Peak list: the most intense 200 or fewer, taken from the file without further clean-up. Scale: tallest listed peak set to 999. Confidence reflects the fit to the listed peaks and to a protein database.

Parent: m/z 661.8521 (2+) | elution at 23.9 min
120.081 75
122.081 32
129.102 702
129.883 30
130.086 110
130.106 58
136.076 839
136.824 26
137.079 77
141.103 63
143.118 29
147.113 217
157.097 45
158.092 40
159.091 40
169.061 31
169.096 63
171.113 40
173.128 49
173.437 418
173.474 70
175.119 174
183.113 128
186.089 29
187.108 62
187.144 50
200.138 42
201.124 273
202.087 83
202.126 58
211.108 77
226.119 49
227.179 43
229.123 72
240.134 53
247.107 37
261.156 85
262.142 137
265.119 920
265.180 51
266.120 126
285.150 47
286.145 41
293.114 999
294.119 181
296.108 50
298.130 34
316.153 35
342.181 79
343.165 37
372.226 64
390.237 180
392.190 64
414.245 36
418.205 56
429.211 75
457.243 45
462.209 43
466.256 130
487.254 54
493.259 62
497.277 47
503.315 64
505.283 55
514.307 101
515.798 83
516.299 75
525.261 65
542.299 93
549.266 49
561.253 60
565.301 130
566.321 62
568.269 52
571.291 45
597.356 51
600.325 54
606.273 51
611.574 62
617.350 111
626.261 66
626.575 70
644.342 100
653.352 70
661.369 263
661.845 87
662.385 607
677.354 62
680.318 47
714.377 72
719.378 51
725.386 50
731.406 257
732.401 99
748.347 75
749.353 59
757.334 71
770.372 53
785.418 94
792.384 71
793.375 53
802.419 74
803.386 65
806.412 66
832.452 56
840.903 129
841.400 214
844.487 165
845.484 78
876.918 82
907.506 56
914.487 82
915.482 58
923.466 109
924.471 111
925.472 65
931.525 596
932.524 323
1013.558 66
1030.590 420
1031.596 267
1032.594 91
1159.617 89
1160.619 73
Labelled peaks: 147.113 y1, 262.142 y2, 390.237 y3, 503.315 y4, 617.350 y5, 731.406 y6, 844.487 y7, 931.525 y8, 466.256 y8 2+, 1030.590 y9, 515.798 y9 2+, 1159.617 y10, 293.114 b2, 129.102 y1-H2O, 130.086 y1-NH3, 372.226 y3-H2O, 600.325 y5-NH3, 714.377 y6-NH3, 914.487 y8-NH3, 1013.558 y9-NH3, 265.119 a2, 169.096 internal VS-H2O, 173.128 internal SL-CO, 183.113 internal SL-H2O, 187.108 internal VS, 201.124 internal SL, 316.153 internal EVS, 429.211 internal SLNN, 136.076 imm. Y, 130.106 y1-H2O iso1, 137.079 imm. Y iso1, 202.126 internal SL iso1, 266.120 a2 iso1, 294.119 b2 iso1, 516.299 y9 2+ iso1, 845.484 y7 iso1, 915.482 y8-NH3 iso1, 932.524 y8 iso1, 1031.596 y9 iso1, 1032.594 y9 iso2, 1160.619 y10 iso1
Top hit: YEVSLNNIKDK (99%)
PTMs: none; Calculated mass: 1321.6878 Da; Intensity explained: 57%; Backbone bonds with an ion: 10 of 10; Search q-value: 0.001; Taxon: Fusobacterium nucleatum; Observed mass: 1321.690 Da

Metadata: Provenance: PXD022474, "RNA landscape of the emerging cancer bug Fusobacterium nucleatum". Species of origin: Fusobacterium nucleatum subsp. nucleatum ATCC 23726. Recorded for this sample: strain: ATCC 23726. The peptides result from digestion with trypsin. Acquisition: HCD on Orbitrap Fusion.